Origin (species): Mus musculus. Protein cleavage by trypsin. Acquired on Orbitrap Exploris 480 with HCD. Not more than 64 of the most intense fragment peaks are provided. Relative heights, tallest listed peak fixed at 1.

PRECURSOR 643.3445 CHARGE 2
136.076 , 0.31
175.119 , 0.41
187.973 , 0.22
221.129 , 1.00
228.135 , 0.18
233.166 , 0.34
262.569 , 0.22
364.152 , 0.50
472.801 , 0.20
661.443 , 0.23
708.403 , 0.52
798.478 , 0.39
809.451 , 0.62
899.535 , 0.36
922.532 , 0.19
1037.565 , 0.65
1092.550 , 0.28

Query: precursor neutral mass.
1284.674 Da, found by subtracting 1.00728 from the m/z and multiplying the difference by 2.

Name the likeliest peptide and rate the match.
TFDLTAVSYLR (secure)

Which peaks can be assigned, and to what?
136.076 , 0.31 [Y immonium]
175.119 , 0.41 [y1]
187.973 , 0.22 [?]
221.129 , 1.00 [a2]
228.135 , 0.18 [?]
233.166 , 0.34 [?]
262.569 , 0.22 [?]
364.152 , 0.50 [b3]
472.801 , 0.20 [?]
661.443 , 0.23 [?]
708.403 , 0.52 [y6]
798.478 , 0.39 [?]
809.451 , 0.62 [y7]
899.535 , 0.36 [?]
922.532 , 0.19 [y8]
1037.565 , 0.65 [y9]
1092.550 , 0.28 [?]

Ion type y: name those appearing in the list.
y1, y6, y7, y8 and y9.

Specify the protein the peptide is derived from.
Intermembrane lipid transfer protein VPS13C (Vps13c, Q8BX70), residues 949 to 959.

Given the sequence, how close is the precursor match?
The calculated m/z comes out at 643.3430, for an error of +2.4 ppm.

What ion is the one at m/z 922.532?
m/z 922.532 is due to y8, that is, the last 8 residues (LTAVSYLR), charge 1+.